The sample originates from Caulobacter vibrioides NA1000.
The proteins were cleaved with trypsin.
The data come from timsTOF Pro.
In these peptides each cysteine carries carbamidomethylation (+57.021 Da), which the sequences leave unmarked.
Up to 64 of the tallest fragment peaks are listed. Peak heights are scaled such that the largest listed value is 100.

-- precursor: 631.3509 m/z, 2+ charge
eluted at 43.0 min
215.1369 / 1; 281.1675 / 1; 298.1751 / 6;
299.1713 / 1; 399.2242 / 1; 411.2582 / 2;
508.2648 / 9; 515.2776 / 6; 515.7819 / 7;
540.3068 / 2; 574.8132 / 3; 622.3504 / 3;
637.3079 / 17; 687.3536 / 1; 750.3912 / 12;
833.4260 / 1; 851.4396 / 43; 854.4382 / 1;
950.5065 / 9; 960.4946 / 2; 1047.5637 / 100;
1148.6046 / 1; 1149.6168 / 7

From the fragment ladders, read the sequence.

With m/z 631.3509 and charge 2+, the precursor has a neutral mass of 1260.687 Da.

In the y series, reading runs from the C-terminus and begins at water plus a proton (19.018):
y 508.2648: +489.2470 = a gap, not read here
y 637.3079: +129.0431 = E
y 750.3912: +113.0833 = L/I
y 851.4396: +101.0484 = T
y 950.5065: +99.0669 = V
y 1047.5637: +97.0572 = P
y 1148.6046: +101.0409 = T
Difference between MH+ and the last y ion: 113.09 = L/I

Reading from the N-terminal end, the b series starts at a proton (1.007):
b2 215.1369: +214.1296 = a gap that could be L/I + T
b4 411.2582: +196.1213 = a gap that could be P + V

From these steps alone: LTPVTLE<gap 489.2470>. I and L are not distinguished.

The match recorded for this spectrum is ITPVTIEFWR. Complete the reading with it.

FWR accounts for the 489.2470 gap (calc. 489.249).
Whole peptide: calculated 1260.687 Da, measured 1260.687.

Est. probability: 99%
Ions assigned: y(8) (1047.5637), y(6) (851.4396), y(4) (637.3079), y(5) (750.3912), y(7) (950.5065), y(3) (508.2648), y(8)-H2O++ isotope (515.7819), internal-TPV (298.1751), y(8)-H2O++ (515.2776), y(9)++ (574.8132), b(4) (411.2582), b(2) (215.1369), y(6)-H2O (833.4260), internal-TPVT (399.2242), y(9) (1148.6046)